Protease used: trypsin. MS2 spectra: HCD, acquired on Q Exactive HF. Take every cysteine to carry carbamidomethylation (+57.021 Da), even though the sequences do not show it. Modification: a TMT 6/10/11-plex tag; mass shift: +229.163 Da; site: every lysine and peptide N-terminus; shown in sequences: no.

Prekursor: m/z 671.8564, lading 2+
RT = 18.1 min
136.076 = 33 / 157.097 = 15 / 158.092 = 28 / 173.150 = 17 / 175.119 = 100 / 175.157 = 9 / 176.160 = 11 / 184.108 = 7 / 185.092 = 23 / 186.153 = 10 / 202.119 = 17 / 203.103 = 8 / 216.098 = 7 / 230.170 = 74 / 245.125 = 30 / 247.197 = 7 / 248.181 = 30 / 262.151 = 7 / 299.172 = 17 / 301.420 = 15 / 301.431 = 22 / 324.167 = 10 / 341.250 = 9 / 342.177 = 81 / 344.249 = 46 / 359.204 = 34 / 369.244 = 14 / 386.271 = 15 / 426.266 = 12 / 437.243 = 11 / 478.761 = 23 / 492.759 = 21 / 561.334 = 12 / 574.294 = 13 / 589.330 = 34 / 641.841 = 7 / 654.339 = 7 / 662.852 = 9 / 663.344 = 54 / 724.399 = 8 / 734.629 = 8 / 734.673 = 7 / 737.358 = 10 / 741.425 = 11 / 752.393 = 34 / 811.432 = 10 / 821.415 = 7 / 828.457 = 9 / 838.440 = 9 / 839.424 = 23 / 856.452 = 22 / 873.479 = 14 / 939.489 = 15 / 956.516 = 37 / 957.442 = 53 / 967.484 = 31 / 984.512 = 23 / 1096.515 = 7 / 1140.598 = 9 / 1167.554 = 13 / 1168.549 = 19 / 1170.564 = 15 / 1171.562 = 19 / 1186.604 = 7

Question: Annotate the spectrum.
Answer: 175.119 y1, 262.151 y2, 359.204 y3, 574.294 y5, 737.358 y6, 957.442 y8, 386.271 b1, 856.452 b5, 984.512 b6, 492.759 b6++, 158.092 y1-NH3, 245.125 y2-NH3, 342.177 y3-NH3, 426.266 b2-NH3, 589.330 b3-NH3, 752.393 b4-NH3, 838.440 b5-H2O, 839.424 b5-NH3, 967.484 b6-NH3, 828.457 a5, 956.516 a6, 662.852 p-H2O++, 663.344 p-NH3++, 157.097 internal PS-CO, 185.092 internal PS, 216.098 internal SQ, 136.076 imm Y, 230.170 tag ion

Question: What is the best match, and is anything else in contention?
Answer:
  RGYYSQPSR (confidence 99%)

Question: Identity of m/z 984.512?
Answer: The identity of the m/z 984.512 peak is b6: the first 6 residues (RGYYSQ), charge 1+.

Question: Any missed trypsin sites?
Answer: 1 altogether: after R1.

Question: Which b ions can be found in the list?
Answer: b1, b5 and b6.

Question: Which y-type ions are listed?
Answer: y1, y2, y3, y5, y6 and y8.